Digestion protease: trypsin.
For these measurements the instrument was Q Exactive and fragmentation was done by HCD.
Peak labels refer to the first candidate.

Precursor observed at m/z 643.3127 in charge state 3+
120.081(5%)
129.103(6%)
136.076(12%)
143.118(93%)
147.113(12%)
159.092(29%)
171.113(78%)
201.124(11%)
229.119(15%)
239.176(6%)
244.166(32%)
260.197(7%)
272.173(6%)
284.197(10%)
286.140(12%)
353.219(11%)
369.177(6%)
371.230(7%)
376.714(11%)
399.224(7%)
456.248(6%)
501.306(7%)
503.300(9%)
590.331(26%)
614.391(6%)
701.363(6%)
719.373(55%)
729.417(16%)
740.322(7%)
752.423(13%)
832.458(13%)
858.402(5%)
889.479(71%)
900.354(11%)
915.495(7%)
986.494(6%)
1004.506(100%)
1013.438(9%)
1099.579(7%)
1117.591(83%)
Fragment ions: 147.113 -> y1+, 244.166 -> y2+, 501.306 -> y5+, 614.391 -> y6+, 729.417 -> y7+, 915.495 -> y8+, 740.322 -> b7+, 900.354 -> b8+, 1013.438 -> b9+, 129.103 -> y1-H2O+, 159.092 -> immonium W
Best candidate: ASDDHTIC[Carbamidomethyl]LWDISAVPK, secure, 99%
Modifications: carbamidomethylation on C8 | Calculated monoisotopic mass: 1926.9146 Da | Mass error: +0.9 ppm | Backbone bonds with an ion: 8 of 16 | Neutral mass: 1926.916 Da | Order not shown by the fragments: A1-I7, S13-V15